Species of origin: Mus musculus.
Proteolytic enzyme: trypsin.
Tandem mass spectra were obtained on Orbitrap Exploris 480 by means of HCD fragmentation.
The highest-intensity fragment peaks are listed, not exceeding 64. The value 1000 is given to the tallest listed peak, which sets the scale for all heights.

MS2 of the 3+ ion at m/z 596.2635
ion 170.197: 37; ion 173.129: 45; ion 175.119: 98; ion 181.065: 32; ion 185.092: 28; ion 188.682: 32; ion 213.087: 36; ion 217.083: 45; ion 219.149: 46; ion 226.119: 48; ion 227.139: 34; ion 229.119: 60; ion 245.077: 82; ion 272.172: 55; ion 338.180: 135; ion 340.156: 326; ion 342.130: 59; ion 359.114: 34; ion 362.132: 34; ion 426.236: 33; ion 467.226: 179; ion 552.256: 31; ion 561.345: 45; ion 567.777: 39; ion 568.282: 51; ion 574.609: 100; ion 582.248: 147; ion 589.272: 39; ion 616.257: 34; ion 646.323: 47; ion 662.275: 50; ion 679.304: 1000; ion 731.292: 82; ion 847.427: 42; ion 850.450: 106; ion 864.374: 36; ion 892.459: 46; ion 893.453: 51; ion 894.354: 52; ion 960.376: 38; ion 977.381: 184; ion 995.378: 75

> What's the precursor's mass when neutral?
The value is 1785.769 Da, the product of (m/z − 1.00728) and 3.

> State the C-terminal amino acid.
Arginine [R].

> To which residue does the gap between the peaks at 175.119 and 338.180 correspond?
Between the peaks lies a gap of 163.061, matching tyrosine (Y), for which the residue mass is 163.063.

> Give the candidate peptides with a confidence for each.
DENKEDYTIPDEYR
How sure: near certain, 99%

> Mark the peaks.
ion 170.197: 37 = unknown; ion 173.129: 45 = unknown; ion 175.119: 98 = y1; ion 181.065: 32 = unknown; ion 185.092: 28 = int PD-CO; ion 188.682: 32 = unknown; ion 213.087: 36 = int PD; ion 217.083: 45 = a2; ion 219.149: 46 = unknown; ion 226.119: 48 = unknown; ion 227.139: 34 = unknown; ion 229.119: 60 = unknown; ion 245.077: 82 = b2; ion 272.172: 55 = unknown; ion 338.180: 135 = y2; ion 340.156: 326 = y5(2+); ion 342.130: 59 = int PDE; ion 359.114: 34 = b3; ion 362.132: 34 = unknown; ion 426.236: 33 = unknown; ion 467.226: 179 = y3; ion 552.256: 31 = unknown; ion 561.345: 45 = unknown; ion 567.777: 39 = unknown; ion 568.282: 51 = unknown; ion 574.609: 100 = unknown; ion 582.248: 147 = y4; ion 589.272: 39 = unknown; ion 616.257: 34 = b5; ion 646.323: 47 = unknown; ion 662.275: 50 = y5-NH3; ion 679.304: 1000 = y5; ion 731.292: 82 = b6; ion 847.427: 42 = unknown; ion 850.450: 106 = unknown; ion 864.374: 36 = unknown; ion 892.459: 46 = unknown; ion 893.453: 51 = y7; ion 894.354: 52 = b7; ion 960.376: 38 = unknown; ion 977.381: 184 = b8-H2O; ion 995.378: 75 = b8